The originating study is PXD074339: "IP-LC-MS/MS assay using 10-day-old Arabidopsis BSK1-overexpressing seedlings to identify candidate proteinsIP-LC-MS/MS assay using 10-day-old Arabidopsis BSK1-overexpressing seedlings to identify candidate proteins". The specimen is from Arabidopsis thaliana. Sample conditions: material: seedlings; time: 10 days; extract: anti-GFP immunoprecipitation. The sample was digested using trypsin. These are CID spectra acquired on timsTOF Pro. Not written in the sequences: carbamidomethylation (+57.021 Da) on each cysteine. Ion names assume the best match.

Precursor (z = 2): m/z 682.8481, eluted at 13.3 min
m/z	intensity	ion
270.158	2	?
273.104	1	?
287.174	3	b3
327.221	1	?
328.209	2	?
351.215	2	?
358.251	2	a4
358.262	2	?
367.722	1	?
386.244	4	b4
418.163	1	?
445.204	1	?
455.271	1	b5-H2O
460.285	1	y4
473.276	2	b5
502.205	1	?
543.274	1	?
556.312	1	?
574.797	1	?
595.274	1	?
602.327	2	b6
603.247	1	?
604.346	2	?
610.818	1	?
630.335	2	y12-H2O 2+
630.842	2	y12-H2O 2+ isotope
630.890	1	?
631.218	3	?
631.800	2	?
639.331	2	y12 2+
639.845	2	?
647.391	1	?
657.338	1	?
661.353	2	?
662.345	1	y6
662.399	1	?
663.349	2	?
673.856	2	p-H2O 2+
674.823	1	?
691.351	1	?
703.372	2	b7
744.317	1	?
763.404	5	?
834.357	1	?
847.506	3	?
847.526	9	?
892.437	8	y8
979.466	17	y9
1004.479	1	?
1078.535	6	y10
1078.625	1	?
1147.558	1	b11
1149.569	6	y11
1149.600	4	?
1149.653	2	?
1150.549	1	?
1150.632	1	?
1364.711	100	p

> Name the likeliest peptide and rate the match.
* SKAVSETSDELAK, probability 99%

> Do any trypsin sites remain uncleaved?
The sequence shows 1: after K2.